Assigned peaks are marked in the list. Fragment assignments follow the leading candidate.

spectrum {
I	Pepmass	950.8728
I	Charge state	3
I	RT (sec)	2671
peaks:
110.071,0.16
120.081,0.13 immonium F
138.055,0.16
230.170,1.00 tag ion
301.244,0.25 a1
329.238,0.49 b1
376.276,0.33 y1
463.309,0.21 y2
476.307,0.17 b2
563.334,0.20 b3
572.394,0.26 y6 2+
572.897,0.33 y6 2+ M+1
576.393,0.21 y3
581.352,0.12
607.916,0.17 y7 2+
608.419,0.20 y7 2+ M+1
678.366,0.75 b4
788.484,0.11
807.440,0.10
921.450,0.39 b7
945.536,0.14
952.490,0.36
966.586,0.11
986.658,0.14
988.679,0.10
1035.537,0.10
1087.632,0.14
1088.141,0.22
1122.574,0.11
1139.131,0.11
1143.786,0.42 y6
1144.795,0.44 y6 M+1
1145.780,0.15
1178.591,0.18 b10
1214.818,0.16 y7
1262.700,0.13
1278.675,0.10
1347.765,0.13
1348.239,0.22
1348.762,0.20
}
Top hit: [TMT6plex]-VFSN[Deamidated]GADLSGVTEEAPLK[TMT6plex]LSK[TMT6plex]
Estimated probability: 0.99
Next best: n/a
Modified residues: a TMT 6/10/11-plex tag on the N-terminus, deamidation on N4, a TMT 6/10/11-plex tag on K18 and a TMT 6/10/11-plex tag on K21
Elemental formula: C119[13C]12H215N26[15N]3O40
Error: -1.0 ppm
Share of listed intensity explained: 67%
Protein: Alpha-1-antitrypsin (SERPINA1, P01009)
Order not fixed by the main ion series: G5-D7, L8-G10, V11-E14, P16-K18

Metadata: Sample origin: Homo sapiens. The study characterizes the vitreous proteome and phosphoproteome of patients with idiopathic epiretinal membrane, compared with patients with idiopathic macular hole as controls, to find fibrosis-related biomarkers and therapeutic targets. Samples were TMT-labelled and pooled, with parallel reaction monitoring used for verification. Vitreous lysed with protease and phosphatase inhibitors, acetone-precipitated, trypsin-digested, TMT-labelled, high-pH RP fractionated into 9 fractions, IMAC phosphopeptide enrichment; nanoLC-MS/MS on Orbitrap Exploris 480 with FAIMS, DDA HCD. Cleaved with trypsin. The instrument was Orbitrap Exploris 480, and the fragmentation method was HCD.